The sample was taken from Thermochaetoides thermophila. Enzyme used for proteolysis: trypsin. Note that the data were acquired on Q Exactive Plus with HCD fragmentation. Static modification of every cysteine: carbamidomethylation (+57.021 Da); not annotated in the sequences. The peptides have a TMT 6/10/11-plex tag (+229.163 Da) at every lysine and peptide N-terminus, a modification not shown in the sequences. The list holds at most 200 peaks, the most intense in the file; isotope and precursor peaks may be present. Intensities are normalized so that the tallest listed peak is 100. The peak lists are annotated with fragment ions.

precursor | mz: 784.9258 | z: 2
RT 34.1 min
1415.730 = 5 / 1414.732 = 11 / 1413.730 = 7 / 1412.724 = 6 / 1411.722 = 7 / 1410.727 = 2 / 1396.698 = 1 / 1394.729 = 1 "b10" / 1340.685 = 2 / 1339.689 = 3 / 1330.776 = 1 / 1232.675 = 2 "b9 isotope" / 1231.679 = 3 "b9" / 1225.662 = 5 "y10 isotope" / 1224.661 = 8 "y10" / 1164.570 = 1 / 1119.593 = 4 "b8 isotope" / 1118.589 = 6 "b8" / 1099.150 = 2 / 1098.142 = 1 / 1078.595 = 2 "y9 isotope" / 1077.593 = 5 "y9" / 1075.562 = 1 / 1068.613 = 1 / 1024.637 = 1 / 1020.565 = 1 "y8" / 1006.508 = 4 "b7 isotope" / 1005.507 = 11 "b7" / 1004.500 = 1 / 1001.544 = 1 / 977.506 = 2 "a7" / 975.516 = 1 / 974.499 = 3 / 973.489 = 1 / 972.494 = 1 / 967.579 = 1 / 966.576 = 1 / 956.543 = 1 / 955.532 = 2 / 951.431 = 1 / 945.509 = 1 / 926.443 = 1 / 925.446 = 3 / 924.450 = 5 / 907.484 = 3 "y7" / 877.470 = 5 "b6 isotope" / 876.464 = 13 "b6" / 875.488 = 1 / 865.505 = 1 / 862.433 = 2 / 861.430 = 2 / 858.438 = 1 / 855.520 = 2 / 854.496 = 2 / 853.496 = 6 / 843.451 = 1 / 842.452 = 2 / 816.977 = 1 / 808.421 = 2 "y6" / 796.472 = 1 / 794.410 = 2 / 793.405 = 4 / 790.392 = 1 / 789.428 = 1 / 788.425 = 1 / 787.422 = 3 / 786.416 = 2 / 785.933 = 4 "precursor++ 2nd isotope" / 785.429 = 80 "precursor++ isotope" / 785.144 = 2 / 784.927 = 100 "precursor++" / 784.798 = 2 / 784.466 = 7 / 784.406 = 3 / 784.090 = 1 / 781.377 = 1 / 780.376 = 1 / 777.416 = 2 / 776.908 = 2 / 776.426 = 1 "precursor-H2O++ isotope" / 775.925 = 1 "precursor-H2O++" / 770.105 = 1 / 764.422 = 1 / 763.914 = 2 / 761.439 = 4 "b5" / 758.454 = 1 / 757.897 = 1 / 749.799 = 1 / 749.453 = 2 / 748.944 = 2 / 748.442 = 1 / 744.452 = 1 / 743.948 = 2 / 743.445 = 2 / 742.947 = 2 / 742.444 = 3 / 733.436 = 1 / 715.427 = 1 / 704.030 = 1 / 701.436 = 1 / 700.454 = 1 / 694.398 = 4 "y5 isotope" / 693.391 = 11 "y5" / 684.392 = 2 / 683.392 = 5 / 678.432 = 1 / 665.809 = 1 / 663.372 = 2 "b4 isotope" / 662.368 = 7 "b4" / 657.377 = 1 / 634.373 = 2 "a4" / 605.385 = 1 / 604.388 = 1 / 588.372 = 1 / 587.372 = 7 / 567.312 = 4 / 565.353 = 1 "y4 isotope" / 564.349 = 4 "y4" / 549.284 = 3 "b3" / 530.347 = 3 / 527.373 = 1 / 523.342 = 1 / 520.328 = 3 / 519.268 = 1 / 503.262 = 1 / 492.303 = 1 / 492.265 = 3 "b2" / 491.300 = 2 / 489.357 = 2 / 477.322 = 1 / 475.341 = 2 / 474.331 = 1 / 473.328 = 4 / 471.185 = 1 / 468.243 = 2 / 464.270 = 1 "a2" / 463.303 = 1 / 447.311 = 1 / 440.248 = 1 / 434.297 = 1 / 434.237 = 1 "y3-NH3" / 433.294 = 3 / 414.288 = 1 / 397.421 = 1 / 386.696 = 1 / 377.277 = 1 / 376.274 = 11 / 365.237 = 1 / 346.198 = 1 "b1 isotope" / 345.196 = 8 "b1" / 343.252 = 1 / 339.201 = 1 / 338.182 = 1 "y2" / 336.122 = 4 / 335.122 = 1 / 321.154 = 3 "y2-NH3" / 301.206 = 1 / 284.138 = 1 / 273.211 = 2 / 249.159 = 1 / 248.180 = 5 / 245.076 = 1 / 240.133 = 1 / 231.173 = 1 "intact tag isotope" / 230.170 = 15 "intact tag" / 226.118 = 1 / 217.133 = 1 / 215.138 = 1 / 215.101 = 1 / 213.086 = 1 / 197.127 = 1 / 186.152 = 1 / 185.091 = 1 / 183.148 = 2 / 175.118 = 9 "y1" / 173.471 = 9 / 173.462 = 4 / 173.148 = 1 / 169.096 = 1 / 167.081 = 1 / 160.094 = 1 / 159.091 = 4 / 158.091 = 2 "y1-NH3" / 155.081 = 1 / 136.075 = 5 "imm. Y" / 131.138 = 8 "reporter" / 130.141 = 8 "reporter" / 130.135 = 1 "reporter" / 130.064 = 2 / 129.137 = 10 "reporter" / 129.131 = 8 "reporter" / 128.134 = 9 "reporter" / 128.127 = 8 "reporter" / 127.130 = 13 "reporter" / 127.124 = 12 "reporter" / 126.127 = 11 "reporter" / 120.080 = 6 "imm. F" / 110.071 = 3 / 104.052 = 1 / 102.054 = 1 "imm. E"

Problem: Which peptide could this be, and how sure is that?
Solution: DFGIVDEILYR, 99%

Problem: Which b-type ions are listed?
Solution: b1, b2, b3, b4, b5, b6, b7, b8, b9 and b10.

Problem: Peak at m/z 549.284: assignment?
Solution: mz=549.284; ion=b3; description=the first 3 residues (DFG), charge 1+